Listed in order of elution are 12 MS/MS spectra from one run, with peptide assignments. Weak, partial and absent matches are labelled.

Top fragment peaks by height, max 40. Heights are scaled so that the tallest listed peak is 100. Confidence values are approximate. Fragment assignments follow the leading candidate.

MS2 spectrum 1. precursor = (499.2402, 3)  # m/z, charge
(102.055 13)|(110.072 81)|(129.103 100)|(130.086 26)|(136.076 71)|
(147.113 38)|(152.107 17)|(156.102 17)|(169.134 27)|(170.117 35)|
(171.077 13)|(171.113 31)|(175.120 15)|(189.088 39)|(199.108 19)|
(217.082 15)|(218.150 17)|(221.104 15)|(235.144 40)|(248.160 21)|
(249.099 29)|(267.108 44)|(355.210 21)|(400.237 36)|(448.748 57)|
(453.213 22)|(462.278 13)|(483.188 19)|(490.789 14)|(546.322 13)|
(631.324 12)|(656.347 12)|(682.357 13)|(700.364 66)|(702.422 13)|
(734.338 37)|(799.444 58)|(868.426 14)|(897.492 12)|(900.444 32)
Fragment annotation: 147.113 (y1) | 218.150 (y2) | 355.210 (y3) | 900.444 (y7) | 217.082 (b2) | 483.188 (b4) | 129.103 (y1-H2O) | 130.086 (y1-NH3) | 189.088 (a2) | 453.213 (internal HIDS) | 102.055 (immonium E) | 110.072 (immonium H)
Call: SEEHIDSK(+86.04)EHAK
Confidence in the match: good
Also possible: none found
Modifications: hydroxyisobutyrylation on K8; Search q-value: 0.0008; Protein match: Microtubule-associated protein 2 (Map2, P20357); Protein's organism: Mus musculus; Order not fixed by the main ion series: S1-E2, E3-H4, D6-E9

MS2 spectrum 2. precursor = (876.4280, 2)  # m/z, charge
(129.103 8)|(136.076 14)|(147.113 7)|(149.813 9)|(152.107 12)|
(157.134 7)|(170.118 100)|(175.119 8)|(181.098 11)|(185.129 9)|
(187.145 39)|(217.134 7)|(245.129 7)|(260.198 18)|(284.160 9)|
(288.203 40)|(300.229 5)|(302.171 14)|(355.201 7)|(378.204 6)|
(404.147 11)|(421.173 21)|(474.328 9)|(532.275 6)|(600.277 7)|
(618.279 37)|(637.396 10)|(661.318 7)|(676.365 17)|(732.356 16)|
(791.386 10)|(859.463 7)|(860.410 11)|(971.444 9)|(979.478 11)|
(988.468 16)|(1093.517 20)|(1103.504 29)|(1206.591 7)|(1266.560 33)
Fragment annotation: 175.119 (y1) | 288.203 (y2) | 532.275 (y4) | 661.318 (y5) | 732.356 (y6) | 860.410 (y7) | 988.468 (y8) | 1103.504 (y9) | 1266.560 (y10) | 185.129 (b2) | 971.444 (y8-NH3) | 157.134 (a2) | 136.076 (immonium Y)
Call: IASK(+86.04)YDQQAEEDLR
Confidence in the match: good
Also possible: none found
Modifications: hydroxyisobutyrylation on K4; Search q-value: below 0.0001; Protein match: Calponin-3 (Cnn3, Q9DAW9); Protein's organism: Mus musculus; Order not fixed by the main ion series: I1-A2, S3-K4, E11-D12

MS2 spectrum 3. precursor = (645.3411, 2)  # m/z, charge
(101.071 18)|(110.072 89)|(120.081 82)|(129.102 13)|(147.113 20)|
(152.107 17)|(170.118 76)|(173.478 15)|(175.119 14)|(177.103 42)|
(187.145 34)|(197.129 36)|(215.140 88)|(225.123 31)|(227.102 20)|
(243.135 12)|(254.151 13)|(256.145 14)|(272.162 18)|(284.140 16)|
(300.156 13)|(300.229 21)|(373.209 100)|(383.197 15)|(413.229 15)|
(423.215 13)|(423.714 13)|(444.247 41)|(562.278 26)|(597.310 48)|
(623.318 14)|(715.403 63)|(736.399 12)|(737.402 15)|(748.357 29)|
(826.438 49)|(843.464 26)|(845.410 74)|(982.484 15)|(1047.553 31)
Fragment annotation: 147.113 (y1) | 373.209 (y3) | 444.247 (y4) | 715.403 (y6) | 843.464 (y7) | 1047.553 (y9) | 243.135 (b2) | 300.156 (b3) | 129.102 (y1-H2O) | 826.438 (y7-NH3) | 413.229 (y7-H2O++) | 225.123 (b2-H2O) | 215.140 (a2) | 272.162 (a3) | 227.102 (internal PE) | 101.071 (immonium Q) | 120.081 (immonium F)
Call: ELGFQGK(+86.04)APEK
Confidence in the match: good
Also possible: none found
Modifications: hydroxyisobutyrylation on K7; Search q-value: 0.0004; Protein match: Microtubule-associated protein 1A (Map1a, Q9QYR6); Protein's organism: Mus musculus; Order not fixed by the main ion series: E1-L2, G6-K7, P9-E10

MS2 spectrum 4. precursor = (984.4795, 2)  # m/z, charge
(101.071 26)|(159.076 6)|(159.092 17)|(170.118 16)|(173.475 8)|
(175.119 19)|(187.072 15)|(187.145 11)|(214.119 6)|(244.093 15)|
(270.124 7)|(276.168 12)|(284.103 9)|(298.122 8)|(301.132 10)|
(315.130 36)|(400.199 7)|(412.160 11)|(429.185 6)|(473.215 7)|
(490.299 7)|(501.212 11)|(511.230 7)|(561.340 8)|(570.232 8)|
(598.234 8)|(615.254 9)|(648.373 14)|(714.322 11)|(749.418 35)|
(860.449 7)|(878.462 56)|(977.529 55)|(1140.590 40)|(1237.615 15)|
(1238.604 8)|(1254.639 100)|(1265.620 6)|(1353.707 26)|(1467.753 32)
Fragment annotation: 175.119 (y1) | 276.168 (y2) | 490.299 (y3) | 561.340 (y4) | 648.373 (y5) | 749.418 (y6) | 878.462 (y7) | 977.529 (y8) | 1140.590 (y9) | 1254.639 (y10) | 1353.707 (y11) | 1467.753 (y12) | 187.072 (b2) | 315.130 (b3) | 501.212 (b4) | 615.254 (b5) | 714.322 (b6) | 860.449 (y7-H2O) | 1237.615 (y10-NH3) | 598.234 (b5-NH3) | 159.076 (a2) | 473.215 (a4) | 214.119 (internal NV) | 244.093 (internal DQ) | 301.132 (internal WN) | 400.199 (internal WNV) | 101.071 (immonium Q) | 159.092 (immonium W)
Call: ADQWNVNYVETSAK(+86.04)TR
Confidence in the match: good
Also possible: none found
Modifications: hydroxyisobutyrylation on K14; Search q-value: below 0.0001; Protein match: Ras-related protein Ral-A (Rala, P63321); Protein's organism: Mus musculus; Order not fixed by the main ion series: A1-D2

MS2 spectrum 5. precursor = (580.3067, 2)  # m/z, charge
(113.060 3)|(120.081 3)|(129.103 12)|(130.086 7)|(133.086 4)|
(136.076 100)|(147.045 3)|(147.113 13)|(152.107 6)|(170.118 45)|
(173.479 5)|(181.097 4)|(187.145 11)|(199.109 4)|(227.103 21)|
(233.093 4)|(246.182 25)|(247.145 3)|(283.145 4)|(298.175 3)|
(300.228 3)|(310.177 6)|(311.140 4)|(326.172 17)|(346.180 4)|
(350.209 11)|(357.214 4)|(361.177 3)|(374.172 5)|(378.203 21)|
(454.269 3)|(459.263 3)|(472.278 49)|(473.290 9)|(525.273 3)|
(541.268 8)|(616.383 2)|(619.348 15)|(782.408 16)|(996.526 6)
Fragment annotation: 147.113 (y1) | 246.182 (y2) | 472.278 (y4) | 619.348 (y5) | 310.177 (y5++) | 782.408 (y6) | 378.203 (b2) | 541.268 (b3) | 129.103 (y1-H2O) | 130.086 (y1-NH3) | 357.214 (y3-H2O) | 454.269 (y4-H2O) | 361.177 (b2-NH3) | 350.209 (a2) | 199.109 (internal PE-CO) | 227.103 (internal PE) | 283.145 (internal YF-CO) | 311.140 (internal YF) | 326.172 (internal PEV) | 374.172 (internal FPE) | 525.273 (internal K(+86.04)YF) | 120.081 (immonium F) | 136.076 (immonium Y)
Call: YK(+86.04)YFPEVK
Confidence in the match: good
Also possible: none found
Modifications: hydroxyisobutyrylation on K2; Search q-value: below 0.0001; Protein match: Glutamate decarboxylase 1 (Gad1, P48318); Protein's organism: Mus musculus; Order not fixed by the main ion series: Y1-K2, P5-E6

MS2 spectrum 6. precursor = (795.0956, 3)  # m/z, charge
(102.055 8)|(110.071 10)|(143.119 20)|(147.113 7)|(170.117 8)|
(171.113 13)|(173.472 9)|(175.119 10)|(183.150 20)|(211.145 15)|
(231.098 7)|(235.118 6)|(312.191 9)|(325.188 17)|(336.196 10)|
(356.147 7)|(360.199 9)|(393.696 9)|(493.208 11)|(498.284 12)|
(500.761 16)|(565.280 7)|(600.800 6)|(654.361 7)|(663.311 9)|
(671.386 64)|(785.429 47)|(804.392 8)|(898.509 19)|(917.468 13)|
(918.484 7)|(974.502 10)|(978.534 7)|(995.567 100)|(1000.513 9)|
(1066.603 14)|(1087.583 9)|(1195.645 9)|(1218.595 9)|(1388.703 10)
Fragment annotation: 175.119 (y1) | 360.199 (y3) | 671.386 (y5) | 336.196 (y5++) | 785.429 (y6) | 898.509 (y7) | 995.567 (y8) | 498.284 (y8++) | 1066.603 (y9) | 1195.645 (y10) | 171.113 (b2) | 663.311 (b6) | 974.502 (b9) | 1087.583 (b10) | 1388.703 (b13) | 654.361 (y5-NH3) | 978.534 (y8-NH3) | 143.119 (a2) | 183.150 (internal PL-CO) | 211.145 (internal PL) | 231.098 (internal TE) | 235.118 (internal HP) | 312.191 (internal PK(+86.04)) | 325.188 (internal PLN) | 356.147 (internal PEE) | 493.208 (internal PEEH) | 102.055 (immonium E) | 110.071 (immonium H)
Call: VAPEEHPTLLTEAPLNPK(+86.04)ANR
Confidence in the match: good
Also possible: none found
Modifications: hydroxyisobutyrylation on K18; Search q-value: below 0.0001; Order not fixed by the main ion series: V1-A2, P3-H6, P7-L9, P17-K18, A19-N20

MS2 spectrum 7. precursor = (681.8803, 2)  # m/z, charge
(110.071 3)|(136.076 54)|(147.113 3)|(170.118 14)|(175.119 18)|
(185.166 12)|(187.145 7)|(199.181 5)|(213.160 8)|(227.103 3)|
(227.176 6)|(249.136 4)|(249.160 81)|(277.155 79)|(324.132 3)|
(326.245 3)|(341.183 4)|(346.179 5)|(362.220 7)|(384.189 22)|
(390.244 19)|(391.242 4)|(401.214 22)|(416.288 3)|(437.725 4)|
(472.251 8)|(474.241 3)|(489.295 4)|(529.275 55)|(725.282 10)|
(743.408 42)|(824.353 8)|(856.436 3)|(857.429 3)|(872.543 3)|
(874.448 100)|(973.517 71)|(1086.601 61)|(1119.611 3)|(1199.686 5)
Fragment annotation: 175.119 (y1) | 401.214 (y3) | 472.251 (y4) | 529.275 (y5) | 743.408 (y6) | 874.448 (y7) | 437.725 (y7++) | 973.517 (y8) | 1086.601 (y9) | 1199.686 (y10) | 277.155 (b2) | 390.244 (b3) | 384.189 (y3-NH3) | 856.436 (y7-H2O) | 857.429 (y7-NH3) | 249.160 (a2) | 185.166 (internal LV-CO) | 199.181 (internal LL-CO) | 213.160 (internal LV) | 227.103 (internal PE) | 227.176 (internal LL) | 326.245 (internal LLV) | 346.179 (internal MK(+86.04)) | 474.241 (internal MK(+86.04)GA) | 136.076 (immonium Y)
Call: YLLVMK(+86.04)GAPER
Confidence in the match: good
Also possible: none found
Modifications: hydroxyisobutyrylation on K6; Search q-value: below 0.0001; Protein match: Sodium/potassium-transporting ATPase subunit alpha-3 (Atp1a3, Q6PIC6); Protein's organism: Mus musculus; Order not fixed by the main ion series: P9-E10

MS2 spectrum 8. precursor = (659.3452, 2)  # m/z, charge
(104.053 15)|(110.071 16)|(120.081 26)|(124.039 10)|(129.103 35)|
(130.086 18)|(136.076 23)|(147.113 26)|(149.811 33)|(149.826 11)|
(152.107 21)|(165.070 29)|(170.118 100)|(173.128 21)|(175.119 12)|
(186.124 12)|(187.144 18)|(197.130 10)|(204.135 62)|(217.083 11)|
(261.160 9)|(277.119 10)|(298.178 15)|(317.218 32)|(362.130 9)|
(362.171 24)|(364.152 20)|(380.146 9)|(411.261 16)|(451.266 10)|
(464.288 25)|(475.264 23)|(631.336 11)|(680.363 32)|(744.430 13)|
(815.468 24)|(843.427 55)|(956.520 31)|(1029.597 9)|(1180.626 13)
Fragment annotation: 147.113 (y1) | 204.135 (y2) | 317.218 (y3) | 464.288 (y4) | 680.363 (y6) | 843.427 (y7) | 956.520 (y8) | 362.171 (b2) | 475.264 (b3) | 129.103 (y1-H2O) | 130.086 (y1-NH3) | 186.124 (y2-H2O) | 298.178 (b2-CH4SO) | 411.261 (b3-CH4SO) | 217.083 (internal SE) | 261.160 (internal FL) | 277.119 (internal EF) | 364.152 (internal SEF) | 380.146 (internal YSE) | 104.053 (immonium M) | 120.081 (immonium F) | 136.076 (immonium Y)
Call: M(+15.99)K(+86.04)LYSEFLGK
Confidence in the match: good
Also possible: none found
Modifications: oxidation on M1 and hydroxyisobutyrylation on K2; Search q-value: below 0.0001; Order not fixed by the main ion series: M1-K2, S5-E6

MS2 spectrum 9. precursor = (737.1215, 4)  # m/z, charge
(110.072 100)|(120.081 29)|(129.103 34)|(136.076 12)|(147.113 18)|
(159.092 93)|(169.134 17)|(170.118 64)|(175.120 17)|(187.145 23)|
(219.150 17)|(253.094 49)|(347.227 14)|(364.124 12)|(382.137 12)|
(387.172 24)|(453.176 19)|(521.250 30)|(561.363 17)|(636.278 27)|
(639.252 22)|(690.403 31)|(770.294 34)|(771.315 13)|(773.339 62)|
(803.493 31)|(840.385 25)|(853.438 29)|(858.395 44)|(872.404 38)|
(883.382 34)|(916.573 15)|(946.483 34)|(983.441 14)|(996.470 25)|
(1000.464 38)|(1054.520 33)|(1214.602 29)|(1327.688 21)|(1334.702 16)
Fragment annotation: 147.113 (y1) | 347.227 (y3) | 561.363 (y4) | 690.403 (y5) | 803.493 (y6) | 916.573 (y7) | 1334.702 (y10) | 853.438 (y14++) | 946.483 (y15++) | 858.395 (b7) | 1054.520 (b9) | 129.103 (y1-H2O) | 840.385 (b7-H2O) | 219.150 (a2) | 110.072 (immonium H) | 120.081 (immonium F) | 159.092 (immonium W)
Call: FVIHC(+57.02)NSPVWGADKC(+57.02)EELLEK(+86.04)TVK
Confidence in the match: tentative
Also possible: none found

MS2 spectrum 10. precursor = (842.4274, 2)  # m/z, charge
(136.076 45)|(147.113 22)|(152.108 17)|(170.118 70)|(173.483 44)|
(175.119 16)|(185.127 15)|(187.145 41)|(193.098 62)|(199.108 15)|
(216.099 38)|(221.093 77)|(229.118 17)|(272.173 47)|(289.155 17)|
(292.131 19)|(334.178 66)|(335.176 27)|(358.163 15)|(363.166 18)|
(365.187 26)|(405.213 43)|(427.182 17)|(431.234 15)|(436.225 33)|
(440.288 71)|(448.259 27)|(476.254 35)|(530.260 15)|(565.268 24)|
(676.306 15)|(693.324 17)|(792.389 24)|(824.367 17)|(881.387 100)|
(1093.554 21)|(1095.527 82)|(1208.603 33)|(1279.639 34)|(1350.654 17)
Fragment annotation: 147.113 (y1) | 365.187 (y3) | 436.225 (y4) | 565.268 (y5) | 693.324 (y6) | 824.367 (y7) | 881.387 (y8) | 1095.527 (y9) | 1208.603 (y10) | 1279.639 (y11) | 221.093 (b2) | 334.178 (b3) | 405.213 (b4) | 476.254 (b5) | 676.306 (y6-NH3) | 193.098 (a2) | 448.259 (a5) | 185.127 (internal LA) | 136.076 (immonium Y)
Call: GYLAAIK(+86.04)GMQEASMK
Confidence in the match: good
Also possible: none found
Modifications: hydroxyisobutyrylation on K7; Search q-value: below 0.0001; Order not fixed by the main ion series: G1-Y2, S13-M14

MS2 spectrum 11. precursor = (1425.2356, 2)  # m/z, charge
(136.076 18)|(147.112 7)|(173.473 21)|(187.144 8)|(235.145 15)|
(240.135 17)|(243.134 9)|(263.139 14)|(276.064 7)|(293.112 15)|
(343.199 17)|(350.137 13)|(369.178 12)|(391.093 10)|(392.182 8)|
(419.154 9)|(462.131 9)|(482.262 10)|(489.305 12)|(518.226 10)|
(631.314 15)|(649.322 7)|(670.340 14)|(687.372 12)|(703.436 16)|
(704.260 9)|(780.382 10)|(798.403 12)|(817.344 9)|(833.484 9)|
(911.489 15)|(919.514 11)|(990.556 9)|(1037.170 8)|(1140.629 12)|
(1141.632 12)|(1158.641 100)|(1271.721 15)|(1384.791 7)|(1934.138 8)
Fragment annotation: 147.112 (y1) | 489.305 (y4) | 703.436 (y5) | 919.514 (y7) | 990.556 (y8) | 1158.641 (y10) | 1271.721 (y11) | 1384.791 (y12) | 263.139 (b2) | 392.182 (b3) | 649.322 (b6) | 1140.629 (y10-H2O) | 518.226 (b5-H2O) | 631.314 (b6-H2O) | 235.145 (a2) | 240.135 (internal PAA) | 243.134 (internal LE) | 276.064 (internal DC(+57.02)) | 293.112 (internal YE) | 343.199 (internal K(+86.04)Q) | 350.137 (internal YEG) | 391.093 (internal DC(+57.02)D) | 462.131 (internal ADC(+57.02)D) | 670.340 (internal PAASEK(+86.04)) | 136.076 (immonium Y) | 1141.632 (y10-H2O 13C)
Call: VYEGSILEADC(+57.02)DILIPAASEK(+86.04)QLTK
Confidence in the match: tentative
Also possible: none found

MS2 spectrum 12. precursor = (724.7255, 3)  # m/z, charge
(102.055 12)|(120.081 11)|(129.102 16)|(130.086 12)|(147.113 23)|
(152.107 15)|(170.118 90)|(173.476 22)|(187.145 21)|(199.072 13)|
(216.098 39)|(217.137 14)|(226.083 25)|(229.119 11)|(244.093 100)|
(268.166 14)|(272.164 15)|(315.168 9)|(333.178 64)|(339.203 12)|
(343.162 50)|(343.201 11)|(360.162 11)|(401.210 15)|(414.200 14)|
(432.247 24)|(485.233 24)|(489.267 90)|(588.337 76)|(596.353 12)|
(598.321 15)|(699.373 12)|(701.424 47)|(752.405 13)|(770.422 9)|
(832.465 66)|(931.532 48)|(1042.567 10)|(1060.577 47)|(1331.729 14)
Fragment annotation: 147.113 (y1) | 333.178 (y3) | 432.247 (y4) | 489.267 (y5) | 588.337 (y6) | 701.424 (y7) | 832.465 (y8) | 931.532 (y9) | 1060.577 (y10) | 1331.729 (y12) | 244.093 (b2) | 343.162 (b3) | 414.200 (b4) | 485.233 (b5) | 598.321 (b6) | 699.373 (b7) | 129.102 (y1-H2O) | 130.086 (y1-NH3) | 1042.567 (y10-H2O) | 226.083 (b2-H2O) | 216.098 (a2) | 315.168 (a3) | 229.119 (internal EV) | 272.164 (internal GK(+86.04)) | 343.201 (internal AGK(+86.04)) | 360.162 (internal EVM) | 102.055 (immonium E)
Call: NEVAALTAAGK(+86.04)EVMIVGVGEK
Confidence in the match: good
Also possible: none found
Modifications: hydroxyisobutyrylation on K11; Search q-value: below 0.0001; Protein match: ATP synthase F(1) complex subunit gamma, mitochondrial (Atp5f1c, Q91VR2); Protein's organism: Mus musculus; Order not fixed by the main ion series: N1-E2, G10-K11, G19-E20

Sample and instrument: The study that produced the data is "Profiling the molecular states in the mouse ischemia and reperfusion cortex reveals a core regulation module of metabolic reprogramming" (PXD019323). This one is from Mus musculus. Cleaved with trypsin. Acquisition: HCD on Q Exactive Plus.